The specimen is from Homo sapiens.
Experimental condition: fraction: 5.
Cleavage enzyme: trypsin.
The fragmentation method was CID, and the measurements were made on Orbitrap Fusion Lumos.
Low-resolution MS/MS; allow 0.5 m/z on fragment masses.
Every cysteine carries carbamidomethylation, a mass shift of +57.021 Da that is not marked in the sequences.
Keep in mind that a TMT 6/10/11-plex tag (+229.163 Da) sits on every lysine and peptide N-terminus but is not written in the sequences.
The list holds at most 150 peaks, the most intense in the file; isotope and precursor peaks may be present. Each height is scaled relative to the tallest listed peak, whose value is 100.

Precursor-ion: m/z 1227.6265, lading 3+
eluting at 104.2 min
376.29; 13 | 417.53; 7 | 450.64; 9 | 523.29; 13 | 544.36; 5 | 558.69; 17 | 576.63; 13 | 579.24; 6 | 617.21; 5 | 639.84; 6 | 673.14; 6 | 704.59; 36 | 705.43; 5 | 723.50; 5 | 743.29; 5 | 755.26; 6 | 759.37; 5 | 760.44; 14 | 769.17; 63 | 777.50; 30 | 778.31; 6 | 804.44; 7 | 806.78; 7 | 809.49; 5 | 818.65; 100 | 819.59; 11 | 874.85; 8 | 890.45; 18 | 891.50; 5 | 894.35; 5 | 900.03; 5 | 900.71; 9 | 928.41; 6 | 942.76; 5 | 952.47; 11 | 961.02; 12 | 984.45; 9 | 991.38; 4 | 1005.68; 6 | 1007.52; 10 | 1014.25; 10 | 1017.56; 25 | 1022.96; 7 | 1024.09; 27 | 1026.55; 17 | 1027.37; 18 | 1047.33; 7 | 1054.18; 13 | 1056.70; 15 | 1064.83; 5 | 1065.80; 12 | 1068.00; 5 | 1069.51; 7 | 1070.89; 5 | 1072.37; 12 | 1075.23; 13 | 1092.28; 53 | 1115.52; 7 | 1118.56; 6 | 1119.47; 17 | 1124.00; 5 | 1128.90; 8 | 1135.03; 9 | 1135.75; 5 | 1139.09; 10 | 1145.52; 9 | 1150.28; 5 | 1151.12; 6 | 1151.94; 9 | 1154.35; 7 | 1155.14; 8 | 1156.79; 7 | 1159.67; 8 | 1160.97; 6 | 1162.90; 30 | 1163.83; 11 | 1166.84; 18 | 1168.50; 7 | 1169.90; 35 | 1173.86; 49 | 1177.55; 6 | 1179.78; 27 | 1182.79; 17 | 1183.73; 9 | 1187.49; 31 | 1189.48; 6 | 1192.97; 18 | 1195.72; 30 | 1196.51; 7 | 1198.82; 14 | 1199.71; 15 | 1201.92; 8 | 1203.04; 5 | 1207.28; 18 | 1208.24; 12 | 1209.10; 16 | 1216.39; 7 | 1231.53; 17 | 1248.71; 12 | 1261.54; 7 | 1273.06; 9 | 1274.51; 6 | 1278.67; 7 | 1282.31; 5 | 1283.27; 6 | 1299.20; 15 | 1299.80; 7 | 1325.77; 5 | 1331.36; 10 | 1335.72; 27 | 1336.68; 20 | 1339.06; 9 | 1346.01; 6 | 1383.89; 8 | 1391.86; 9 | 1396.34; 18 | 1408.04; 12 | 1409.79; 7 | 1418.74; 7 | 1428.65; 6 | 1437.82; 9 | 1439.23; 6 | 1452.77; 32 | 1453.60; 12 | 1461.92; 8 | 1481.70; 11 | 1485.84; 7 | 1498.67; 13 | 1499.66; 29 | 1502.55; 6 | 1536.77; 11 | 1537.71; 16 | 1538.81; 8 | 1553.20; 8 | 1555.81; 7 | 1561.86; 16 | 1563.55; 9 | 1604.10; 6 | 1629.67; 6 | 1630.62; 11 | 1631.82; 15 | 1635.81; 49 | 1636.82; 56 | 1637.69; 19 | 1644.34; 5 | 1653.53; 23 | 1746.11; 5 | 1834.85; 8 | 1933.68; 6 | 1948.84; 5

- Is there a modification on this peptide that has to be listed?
  Negative.

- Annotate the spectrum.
  376.29,y1 +K
777.50,y5
890.45,y6 +I
1005.68,y7 +D
1119.47,y8 +N
1248.71,y9 +E
1335.72,y10 +S
1498.67,y11 +Y
1629.67,y12 +M
1948.84,y15 +TSM
900.71,b4
1115.52,b7 +GSA
1278.67,b8 +Y
704.59,b9(2+) +E
1536.77,b10 +E
769.17,b10(2+)
1635.81,b11 +V
818.65,b11(2+)
961.02,b14(2+) +PTS
1092.28,b16(2+) +MM
1173.86,b17(2+) +Y
1339.06,b20(2+) +SEN
1396.34,b21(2+) +D
1452.77,b22(2+) +I
1553.20,b24(2+) +SN
1653.53,b26(2+) +SI
759.37,y5-18
760.44,y5-17
1231.53,y9-17
1481.70,y11-17
1017.56,b15-18(2+)
1026.55,b15(2+) or b6-18
778.31,y5+i
891.50,y6+i
1336.68,y10+i
1636.82,b11+i

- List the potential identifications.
  KLAEGSAYEEVPTSMMYSENDISNSIK, 0.99